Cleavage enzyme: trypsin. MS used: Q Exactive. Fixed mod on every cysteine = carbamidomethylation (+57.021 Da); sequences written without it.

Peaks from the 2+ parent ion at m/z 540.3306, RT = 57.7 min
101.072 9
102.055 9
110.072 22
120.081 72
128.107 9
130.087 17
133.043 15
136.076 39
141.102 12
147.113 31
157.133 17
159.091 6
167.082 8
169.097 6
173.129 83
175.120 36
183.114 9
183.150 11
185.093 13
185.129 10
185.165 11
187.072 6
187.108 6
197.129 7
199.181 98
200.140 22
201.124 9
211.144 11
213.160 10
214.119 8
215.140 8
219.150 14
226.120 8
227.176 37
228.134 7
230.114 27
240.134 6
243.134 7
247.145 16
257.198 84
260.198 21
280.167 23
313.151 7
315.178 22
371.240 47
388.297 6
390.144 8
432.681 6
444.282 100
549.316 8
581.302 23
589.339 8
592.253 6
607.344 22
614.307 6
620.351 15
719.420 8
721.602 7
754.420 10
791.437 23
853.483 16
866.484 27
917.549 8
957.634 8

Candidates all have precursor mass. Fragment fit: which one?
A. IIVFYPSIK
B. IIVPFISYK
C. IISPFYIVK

A, which is IIVFYPSIK.

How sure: very strong, 99%
What each peak is: 147.113 = y1; 260.198 = y2; 444.282 = y4; 607.344 = y5; 754.420 = y6; 853.483 = y7; 227.176 = b2; 130.087 = y1-NH3; 589.339 = y5-H2O; 199.181 = a2; 120.081 = immonium F; 136.076 = immonium Y
Further peaks fit a co-eluting peptide: NVFVAGFIGR, 2+, precursor 540.31. Ions: 175.120 = y1; 214.119 = b2; 549.316 = y5; 620.351 = y6; 719.420 = y7; 866.484 = y8